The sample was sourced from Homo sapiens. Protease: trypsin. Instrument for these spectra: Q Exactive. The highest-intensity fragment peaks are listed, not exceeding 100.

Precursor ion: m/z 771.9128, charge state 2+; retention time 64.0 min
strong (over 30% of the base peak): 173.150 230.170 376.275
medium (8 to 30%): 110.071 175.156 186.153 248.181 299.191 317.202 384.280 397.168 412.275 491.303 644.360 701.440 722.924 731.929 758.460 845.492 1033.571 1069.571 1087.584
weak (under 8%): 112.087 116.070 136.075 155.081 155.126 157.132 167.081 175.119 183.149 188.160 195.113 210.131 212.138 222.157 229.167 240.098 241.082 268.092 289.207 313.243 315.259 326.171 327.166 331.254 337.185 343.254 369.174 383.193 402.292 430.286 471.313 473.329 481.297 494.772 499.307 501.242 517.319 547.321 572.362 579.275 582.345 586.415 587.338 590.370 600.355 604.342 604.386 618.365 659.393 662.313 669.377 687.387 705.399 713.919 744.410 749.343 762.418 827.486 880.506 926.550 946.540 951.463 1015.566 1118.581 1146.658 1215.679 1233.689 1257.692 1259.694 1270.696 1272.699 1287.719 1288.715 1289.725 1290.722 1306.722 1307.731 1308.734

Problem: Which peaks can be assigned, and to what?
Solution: y1 (376.275); y2 (491.303); y3 (604.386); y4 (701.440); y5 (758.460); y6 (845.492); y7 (946.540); y8 (1033.571); y9 (1146.658); b1 (397.168); y6-18 (827.486); y8-18 (1015.566); b2-98 (412.275); b3-98 (499.307); b3-18 (579.275); b4-98 (600.355); b5-98 (687.387); b6-98 (744.410); b9-98 (1069.571); a1 (369.174); p-98^2 (722.924); internal PLD (326.171); internal GPLD (383.193); intact tag (230.170)

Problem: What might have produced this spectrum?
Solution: {"[TMT6plex]-S[Phospho]ISTSGPLDK[TMT6plex]": 0.99}

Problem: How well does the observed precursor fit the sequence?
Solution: Error in ppm: +0.2 (calculated m/z 771.9127).

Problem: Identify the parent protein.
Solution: C-myc promoter-binding protein (DENND4A, Q7Z401), residues 1587 to 1596.